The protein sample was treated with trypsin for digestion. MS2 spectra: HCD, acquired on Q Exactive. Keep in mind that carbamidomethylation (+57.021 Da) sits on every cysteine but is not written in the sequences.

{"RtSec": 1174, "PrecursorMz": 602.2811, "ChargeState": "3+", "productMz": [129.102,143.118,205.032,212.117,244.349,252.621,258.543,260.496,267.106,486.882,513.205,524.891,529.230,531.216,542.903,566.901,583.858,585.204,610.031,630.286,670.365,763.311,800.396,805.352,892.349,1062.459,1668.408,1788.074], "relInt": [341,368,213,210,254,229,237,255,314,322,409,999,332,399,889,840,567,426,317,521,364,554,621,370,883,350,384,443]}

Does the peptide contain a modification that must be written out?
Modifications to report: none.

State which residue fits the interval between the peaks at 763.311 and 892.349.
The difference is 129.038, which corresponds to glutamate (E), residue mass 129.043.

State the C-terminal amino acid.
Lysine (K)

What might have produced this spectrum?
EHTYVIGLEDEEENK (near certain)

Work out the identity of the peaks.
y1-H2O at 129.102, b2 at 267.106, b4-H2O at 513.205, b4 at 531.216, b5 at 630.286, y6 at 763.311, b7 at 800.396, y7 at 892.349, y9 at 1062.459

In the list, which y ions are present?
y6, y7 and y9.